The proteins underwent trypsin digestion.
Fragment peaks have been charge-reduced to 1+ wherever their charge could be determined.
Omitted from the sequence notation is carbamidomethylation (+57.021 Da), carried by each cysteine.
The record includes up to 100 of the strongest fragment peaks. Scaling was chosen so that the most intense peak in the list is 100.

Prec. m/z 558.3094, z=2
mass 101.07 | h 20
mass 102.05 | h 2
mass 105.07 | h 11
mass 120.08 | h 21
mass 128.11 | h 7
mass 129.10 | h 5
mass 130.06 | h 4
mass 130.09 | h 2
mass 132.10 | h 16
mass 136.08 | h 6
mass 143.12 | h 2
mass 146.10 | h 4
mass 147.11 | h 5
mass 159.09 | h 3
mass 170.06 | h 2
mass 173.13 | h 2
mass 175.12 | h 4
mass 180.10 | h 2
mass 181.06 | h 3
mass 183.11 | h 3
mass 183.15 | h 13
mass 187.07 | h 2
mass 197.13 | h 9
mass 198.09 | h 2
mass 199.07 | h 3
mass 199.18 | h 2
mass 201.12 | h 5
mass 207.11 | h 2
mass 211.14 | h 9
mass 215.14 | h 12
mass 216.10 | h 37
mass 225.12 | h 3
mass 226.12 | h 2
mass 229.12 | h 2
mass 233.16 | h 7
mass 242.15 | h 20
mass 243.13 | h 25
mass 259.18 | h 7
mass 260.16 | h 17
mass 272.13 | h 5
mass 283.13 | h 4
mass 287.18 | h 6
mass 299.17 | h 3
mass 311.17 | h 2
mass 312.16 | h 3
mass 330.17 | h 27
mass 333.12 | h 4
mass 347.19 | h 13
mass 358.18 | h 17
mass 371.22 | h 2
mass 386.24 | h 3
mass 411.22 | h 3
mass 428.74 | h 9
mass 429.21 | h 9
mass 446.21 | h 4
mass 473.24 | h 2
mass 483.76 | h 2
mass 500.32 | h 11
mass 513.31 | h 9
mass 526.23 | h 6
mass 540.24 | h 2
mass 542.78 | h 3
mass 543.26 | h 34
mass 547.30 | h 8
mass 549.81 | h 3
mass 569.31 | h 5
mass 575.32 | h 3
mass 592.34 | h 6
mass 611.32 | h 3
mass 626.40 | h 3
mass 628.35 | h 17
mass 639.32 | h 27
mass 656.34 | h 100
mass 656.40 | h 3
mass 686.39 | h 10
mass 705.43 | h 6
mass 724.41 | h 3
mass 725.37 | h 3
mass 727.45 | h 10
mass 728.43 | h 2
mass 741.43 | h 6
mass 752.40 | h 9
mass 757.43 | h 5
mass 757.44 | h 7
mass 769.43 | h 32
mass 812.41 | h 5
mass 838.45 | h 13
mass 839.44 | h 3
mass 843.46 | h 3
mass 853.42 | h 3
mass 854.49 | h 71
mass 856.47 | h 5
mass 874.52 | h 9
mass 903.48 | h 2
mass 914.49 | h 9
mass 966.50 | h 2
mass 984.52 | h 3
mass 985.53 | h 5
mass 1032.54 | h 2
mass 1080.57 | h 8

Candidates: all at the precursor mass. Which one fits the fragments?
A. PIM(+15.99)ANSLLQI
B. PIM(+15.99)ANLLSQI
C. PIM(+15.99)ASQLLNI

B (PIM(+15.99)ANLLSQI). Totals of matched b and y ions: 8 for A, 10 for B and 5 for C.

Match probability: 0.99
Matched peaks:
* 101.07 = imm Q
* 132.10 = y1
* 173.13 = internal-LS-CO
* 183.11 = internal-LS-H2O
* 183.15 = a2
* 198.09 = internal-SQ-H2O
* 201.12 = internal-LS
* 211.14 = b2
* 216.10 = internal-SQ
* 242.15 = y2-H2O
* 243.13 = y2-NH3
* 260.16 = y2
* 299.17 = internal-ANL
* 330.17 = y3-NH3
* 333.12 = internal-M(+15.99)AN
* 347.19 = y3
* 358.18 = b3
* 429.21 = b4
* 446.21 = internal-IM(+15.99)AN
* 526.23 = b5-NH3
* 543.26 = b5
* 592.34 = b6-CH4SO
* 628.35 = a6
* 639.32 = b6-NH3
* 656.34 = b6
* 705.43 = b7-CH4SO
* 741.43 = a7
* 752.40 = b7-NH3
* 769.43 = b7
* 838.45 = b8-H2O
* 839.44 = b8-NH3
* 966.50 = b9-H2O
* 984.52 = b9